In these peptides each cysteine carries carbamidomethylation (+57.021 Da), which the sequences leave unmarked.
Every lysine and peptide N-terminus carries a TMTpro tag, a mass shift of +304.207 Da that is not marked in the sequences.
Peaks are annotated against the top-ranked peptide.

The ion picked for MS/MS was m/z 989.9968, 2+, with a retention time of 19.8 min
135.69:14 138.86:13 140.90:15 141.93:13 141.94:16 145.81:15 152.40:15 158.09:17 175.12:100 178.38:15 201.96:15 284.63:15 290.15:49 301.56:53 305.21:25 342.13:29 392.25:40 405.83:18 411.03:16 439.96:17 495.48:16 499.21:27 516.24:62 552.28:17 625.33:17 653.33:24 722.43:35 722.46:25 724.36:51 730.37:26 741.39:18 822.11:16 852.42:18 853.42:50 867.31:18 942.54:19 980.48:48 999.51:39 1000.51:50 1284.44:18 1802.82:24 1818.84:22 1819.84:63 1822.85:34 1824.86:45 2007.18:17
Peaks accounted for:
* 175.12 = y1
* 516.24 = y4
* 724.36 = b4
* 290.15 = y2
* 980.48 = b6
* 392.25 = b1
* 999.51 = y9
* 342.13 = internal-PED
* 499.21 = y4-NH3
* 730.37 = y6
* 305.21 = cleaved tag
* 653.33 = b3
* 852.42 = b5
* 625.33 = a3
* 552.28 = b2
* 158.09 = y1-NH3
Assignment: SCTAQQPATTLPEDR [0.99]
Calculated mass: 1977.9750 Da
Share of listed intensity explained: 45%
Cleavages seen: 10 of 14
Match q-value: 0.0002
Protein: Protein piccolo (Pclo, Q9JKS6)
Protein positions: 2897-2911
Protein's organism: Rattus norvegicus
Measured neutral mass: 1977.979 Da
Order not fixed by the main ion series: P7-T9, T10-L11, P12-E13

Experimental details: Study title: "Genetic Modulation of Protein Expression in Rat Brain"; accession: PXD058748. Organism(s): Rattus norvegicus. Experimental condition: material: whole brain. Digestion was done with trypsin. Spectra from Orbitrap Fusion, fragmentation method HCD.